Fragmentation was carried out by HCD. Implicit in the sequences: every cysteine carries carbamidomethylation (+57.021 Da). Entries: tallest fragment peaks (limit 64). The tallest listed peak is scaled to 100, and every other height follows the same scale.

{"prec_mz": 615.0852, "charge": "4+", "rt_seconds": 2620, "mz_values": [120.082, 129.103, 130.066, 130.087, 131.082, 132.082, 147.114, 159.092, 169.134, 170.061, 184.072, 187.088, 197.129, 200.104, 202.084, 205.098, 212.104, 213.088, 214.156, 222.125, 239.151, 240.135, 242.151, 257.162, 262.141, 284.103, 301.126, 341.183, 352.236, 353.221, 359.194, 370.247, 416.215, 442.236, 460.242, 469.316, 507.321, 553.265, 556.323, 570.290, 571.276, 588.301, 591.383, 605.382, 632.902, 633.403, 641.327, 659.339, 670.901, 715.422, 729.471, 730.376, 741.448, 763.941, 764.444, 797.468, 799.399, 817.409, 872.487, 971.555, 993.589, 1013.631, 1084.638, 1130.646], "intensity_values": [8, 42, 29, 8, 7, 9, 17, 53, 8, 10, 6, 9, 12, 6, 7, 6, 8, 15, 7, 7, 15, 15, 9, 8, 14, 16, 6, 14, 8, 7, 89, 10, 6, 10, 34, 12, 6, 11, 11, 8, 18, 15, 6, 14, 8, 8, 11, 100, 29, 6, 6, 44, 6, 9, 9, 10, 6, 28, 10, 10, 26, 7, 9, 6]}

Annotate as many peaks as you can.
y1 +K (147.114); y2 +D (262.141); y3 +P (359.194); y4 +T (460.242); y5 +Q (588.301); y6 +A (659.339); y7 +A (730.376); y8 +S (817.409); b2 +KQ (257.162); b3 +I (370.247); b4 +V (469.316); b6 +FL (729.471); b8 +QR (1013.631); b8++ (507.321); b10++ +PV (605.382); b11++ +M (670.901); b12++ +W (763.941); y1-H2O (129.103); y1-NH3 (130.087); y3-H2O (341.183); y4-H2O (442.236); y5-H2O (570.290); y5-NH3 (571.276); y6-H2O (641.327); y8-H2O (799.399); b2-H2O (239.151); b2-NH3 (240.135); b3-H2O (352.236); b3-NH3 (353.221); int(PV-CO) (169.134); int(NS-H2O) (184.072); int(PV) (197.129); int(AQ) (200.104); int(NS) (202.084); int(PD) (213.088); int(QI-CO) (214.156); int(QI) (242.151); Imm-F (120.082); Imm-W (159.092); b12++ iso1 (764.444)

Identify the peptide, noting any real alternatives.
KQIVFLQRPVMWNSAAQTPDK
Reliability: 0.99

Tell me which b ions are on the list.
b2, b3, b4, b6, b8, b10, b11 and b12.

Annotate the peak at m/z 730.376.
m/z 730.376 is y7: the last 7 residues (AAQTPDK), charge 1+.

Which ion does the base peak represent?
The ion y6 gives the peak at m/z 659.339; it corresponds to the last 6 residues (AQTPDK), charge 1+.